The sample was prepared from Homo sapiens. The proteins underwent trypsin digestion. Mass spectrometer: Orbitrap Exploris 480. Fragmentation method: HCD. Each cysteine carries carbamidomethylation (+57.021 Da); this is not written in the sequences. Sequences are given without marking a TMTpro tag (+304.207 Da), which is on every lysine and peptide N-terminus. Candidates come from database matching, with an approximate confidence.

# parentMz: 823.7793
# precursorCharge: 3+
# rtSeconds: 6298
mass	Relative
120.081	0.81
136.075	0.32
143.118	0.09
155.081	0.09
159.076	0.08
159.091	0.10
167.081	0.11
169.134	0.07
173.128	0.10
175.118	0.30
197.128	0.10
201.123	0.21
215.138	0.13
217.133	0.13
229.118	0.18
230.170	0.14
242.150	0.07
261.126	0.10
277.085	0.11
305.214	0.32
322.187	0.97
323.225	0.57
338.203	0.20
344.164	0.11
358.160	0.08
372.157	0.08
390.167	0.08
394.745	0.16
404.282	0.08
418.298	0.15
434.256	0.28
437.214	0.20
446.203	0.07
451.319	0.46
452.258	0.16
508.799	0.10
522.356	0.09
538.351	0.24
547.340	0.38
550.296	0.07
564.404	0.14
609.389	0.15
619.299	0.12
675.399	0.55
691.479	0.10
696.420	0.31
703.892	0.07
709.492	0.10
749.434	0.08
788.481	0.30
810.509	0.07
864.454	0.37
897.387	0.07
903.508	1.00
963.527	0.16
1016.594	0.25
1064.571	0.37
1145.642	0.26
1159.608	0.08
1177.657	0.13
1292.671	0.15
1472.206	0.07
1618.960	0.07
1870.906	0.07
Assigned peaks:
mz,ion
175.118,y1+
322.187,y2+
437.214,y3+
550.296,y4+
864.454,y7+
963.527,y8+
1064.571,y9+
1177.657,y10+
434.256,b1+
547.340,b2+
675.399,b3+
788.481,b4+
903.508,b5+
1016.594,b6+
1145.642,b7+
1292.671,b8+
173.128,int TV-CO
197.128,int IT-H2O
201.123,int TV
215.138,int IT
229.118,int LD
242.150,int IQ
261.126,int M[+15.9949]I
277.085,int EM[+15.9949]
358.160,int DLE
372.157,int LEM[+15.9949]-H2O
390.167,int LEM[+15.9949]
120.081,immonium F
305.214,cleaved tag
Sequences that fit:
1) EIQLDLEM[+15.9949]ITVNTVIN[+0.9840]FR | 0.98
Chemical formula: C103[13C]7H182N24[15N]2O35S | Calculated mass: 2468.3157 Da | Error: +0.1 ppm | Matched intensity: 62% | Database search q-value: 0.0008 | Residues the ladder does not order: N12-V14